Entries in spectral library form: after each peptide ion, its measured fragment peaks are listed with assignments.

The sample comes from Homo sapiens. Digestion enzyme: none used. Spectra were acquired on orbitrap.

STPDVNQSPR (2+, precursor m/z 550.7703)
86.097 92
98.060 12
110.072 10
116.071 53
143.082 53
145.061 15
161.092 67 a2
175.120 17 y1
185.092 29 int(SP)
189.087 57 b2
204.049 35
213.087 112 int(PD)
216.637 13
272.171 24 y2
312.156 34 int(PDV)
356.659 10
359.204 41 y3
426.198 12 int(PDVN)
447.723 15 y8-H2O^2
448.219 32 y8-NH3^2
487.264 32 y4
601.306 127 y5
606.323 26
663.341 59
700.374 134 y6
702.328 22
730.323 147
750.378 28
789.385 46
807.397 87
815.408 186 y7
843.400 18
912.451 999 y8
1082.526 48
Certainty: 0.99

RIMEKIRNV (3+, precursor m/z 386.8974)
84.044 50 Imm-E-H2O
84.081 175 Imm-K-NH3
86.097 235 Imm-L/I
102.056 116 Imm-E
104.053 132 Imm-M
110.072 36
112.087 39 Imm-R-NH3
118.087 31 y1
129.103 430
136.076 44
157.109 44
173.128 57
175.119 41
187.107 23
200.140 39
215.103 14 y2-NH3
217.039 17
225.171 36
240.135 59
242.198 56 a2
253.165 43 b2-NH3
257.162 14
270.193 184 b2
289.162 23
301.655 17
306.696 16 y5-NH3^2
309.856 26
313.235 16
315.209 36 y5^2
315.861 59
330.165 16
347.871 86
401.233 285 b3
402.245 27
409.719 29
473.285 16
478.789 25
501.313 410 y4
502.286 138
503.305 15
511.299 26
521.799 79
530.272 286 b4
530.809 57
547.302 50
548.295 14
629.409 161 y5
641.360 17
658.371 114 b5
745.451 116
758.451 44 y6
768.333 17
873.509 32
875.513 69
927.560 48 b7
930.396 23
1024.575 112 b8-NH3
1027.600 83
1041.587 163 b8
1042.584 368
1059.609 648
1112.664 133
1140.665 146
1158.677 999 prec
Certainty: 0.99

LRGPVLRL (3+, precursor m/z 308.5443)
70.066 427 Imm-P
72.082 42 Imm-V
73.066 21
86.097 268 Imm-L/I
105.035 15
112.088 14 Imm-R-NH3
115.087 15
127.087 45 b2-NH3^2
155.082 22 int(GP)
175.119 18
179.069 13
191.134 21
212.638 39 b4^2
216.851 23
225.663 14
242.125 49
253.167 172 b2-NH3
259.911 44
261.890 25
270.193 100 b2
271.176 50 y2-NH3
283.189 85
288.204 346 y2
289.955 144
299.219 56 a3
299.575 15
310.188 15 b3-NH3
313.210 11
327.215 405 b3
339.178 31
369.261 11 int(VLR)
381.261 14
382.256 40
384.261 16 y3-NH3
387.271 41
396.273 999 a4
401.287 768 y3
424.267 18 b4
495.341 591 a5
500.356 229 y4
510.339 11
523.337 50 b5
697.447 59
792.508 15
810.533 161 y7
Certainty: 0.99

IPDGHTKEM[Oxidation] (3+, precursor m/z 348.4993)
84.045 32 Imm-E-H2O
84.082 87 Imm-K-NH3
84.112 33
86.097 999 Imm-L/I
102.056 23 Imm-E
104.072 32
105.535 12
110.072 90 Imm-H
118.087 27
122.082 31
129.103 51
131.017 13
136.076 21
146.081 31
166.054 92 y1
185.092 79 int(PD-CO)
195.088 29 int(GH)
213.087 132 int(PD)
217.262 38
230.150 21 int(TK)
270.108 34 int(PDG)
277.085 56 y2-H2O
289.473 14
292.104 12
295.096 25 y2
304.802 27
310.117 13 int(DGH)
310.806 27 y8^3
322.148 32 y5-H2O^2
327.664 14
330.166 13
331.152 53 y5^2
350.659 48 y6-H2O^2
359.193 16 y3-CH4SO
361.166 17
374.179 17
379.173 42
383.179 34
407.169 32 int(PDGH)
411.164 14 int(DGHT)
417.177 117 y7^2
419.256 13
423.192 47 y3
433.704 81
447.698 13
460.239 24 y4-CH4SO
506.233 13 y4-H2O
524.239 129 y4
553.271 13
636.312 16 int(PDGHTK)
650.293 16
654.324 15 y6-CH4SO
661.303 38 y5
668.299 16
697.378 54
718.319 172 y6
747.346 23
769.349 33 y7-CH4SO
815.338 72 y7-H2O
833.342 94 y7
848.391 74
867.400 16
912.391 144 y8-H2O
930.401 392 y8
Certainty: 0.99

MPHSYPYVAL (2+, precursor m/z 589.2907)
84.045 67
84.082 150
86.097 999 Imm-L/I
87.056 93
89.060 84
101.072 34
104.053 128 Imm-M
110.071 139 Imm-H
115.087 83
120.081 278
129.103 241
130.065 100
132.102 689 y1
133.086 49
136.076 374 Imm-Y
143.118 59 int(VA-CO)
157.134 142
159.092 108
171.113 94 int(VA)
173.129 48
185.165 63
188.071 141
195.076 33
199.181 50
203.140 629 y2
205.097 86
217.137 32
225.099 38 int(HS)
233.150 71
235.118 72 int(PH)
243.135 30
261.122 39 int(YP)
348.150 36 b3-H2O
357.157 174 b6^2
360.191 38 int(PYV)
366.159 68 b3
369.250 30
370.149 38 int(HSY-H2O)
388.161 74 int(HSY)
406.690 56
415.174 35
453.191 34 b4
467.203 80
485.215 45 int(PHSY)
524.226 30
598.241 133 b5-H2O
616.255 201 b5
648.274 158
670.307 37
678.326 116
684.432 30
734.306 38
745.332 38 int(PHSYPY)
812.413 37 y7
848.370 130
858.356 74 b7-H2O
876.371 585 b7
916.424 34
947.431 100
948.451 32
957.429 37 b8-H2O
972.534 33
975.440 214 b8
1082.494 86
Certainty: 0.99